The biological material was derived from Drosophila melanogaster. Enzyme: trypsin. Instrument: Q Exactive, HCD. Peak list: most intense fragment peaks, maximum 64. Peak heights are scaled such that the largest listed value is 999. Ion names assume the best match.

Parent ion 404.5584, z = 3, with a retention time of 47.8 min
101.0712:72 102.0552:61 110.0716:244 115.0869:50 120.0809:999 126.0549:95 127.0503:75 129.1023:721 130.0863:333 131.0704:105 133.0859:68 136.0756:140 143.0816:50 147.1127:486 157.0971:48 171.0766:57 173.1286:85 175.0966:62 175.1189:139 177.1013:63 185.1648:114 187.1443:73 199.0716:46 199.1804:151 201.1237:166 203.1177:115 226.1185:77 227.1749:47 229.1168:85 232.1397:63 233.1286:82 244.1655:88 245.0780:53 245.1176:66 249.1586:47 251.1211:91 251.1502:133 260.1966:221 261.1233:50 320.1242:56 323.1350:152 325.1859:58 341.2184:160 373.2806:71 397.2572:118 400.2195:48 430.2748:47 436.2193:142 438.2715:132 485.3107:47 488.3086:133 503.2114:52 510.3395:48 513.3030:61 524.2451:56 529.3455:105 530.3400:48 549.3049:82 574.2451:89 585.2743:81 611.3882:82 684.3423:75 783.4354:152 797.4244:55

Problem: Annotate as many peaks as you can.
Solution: y1+ 147.11, y2+ 260.20, y3+ 397.26, y4+ 510.34, y5+ 611.39, y7+ 783.44, y1-H2O+ 129.10, y1-NH3+ 130.09, b2-H2O+ 199.07, a1+ 102.06, immonium H 110.07

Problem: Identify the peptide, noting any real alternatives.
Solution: ESIVGDTIHLK [near certain, 99%]

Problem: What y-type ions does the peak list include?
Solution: y1, y2, y3, y4, y5 and y7.